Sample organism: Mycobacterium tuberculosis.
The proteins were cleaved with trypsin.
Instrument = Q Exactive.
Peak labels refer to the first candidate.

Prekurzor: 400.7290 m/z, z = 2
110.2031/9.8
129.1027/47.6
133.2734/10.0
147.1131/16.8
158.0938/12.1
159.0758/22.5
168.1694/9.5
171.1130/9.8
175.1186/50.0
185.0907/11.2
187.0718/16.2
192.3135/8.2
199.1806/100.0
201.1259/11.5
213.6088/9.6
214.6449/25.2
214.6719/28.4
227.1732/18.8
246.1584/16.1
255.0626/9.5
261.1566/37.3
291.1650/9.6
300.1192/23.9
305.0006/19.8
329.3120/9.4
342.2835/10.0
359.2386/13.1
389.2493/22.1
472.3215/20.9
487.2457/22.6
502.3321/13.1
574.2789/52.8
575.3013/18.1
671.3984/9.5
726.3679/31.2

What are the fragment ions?
- 147.1131: y(1)
- 261.1566: y(2)
- 487.2457: y(4)
- 574.2789: y(5)
- 227.1732: b(2)
- 129.1027: y(1)-H2O
- 199.1806: a(2)

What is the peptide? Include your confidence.
1. LISPENK	95%

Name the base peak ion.
The peak at m/z 199.1806 is the ion a(2), which here means the first 2 residues (LI), charge 1+, minus CO.

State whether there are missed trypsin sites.
No.

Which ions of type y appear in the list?
y1, y2, y4 and y5.

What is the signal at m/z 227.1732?
At m/z 227.1732: b(2), corresponding to the first 2 residues (LI), charge 1+.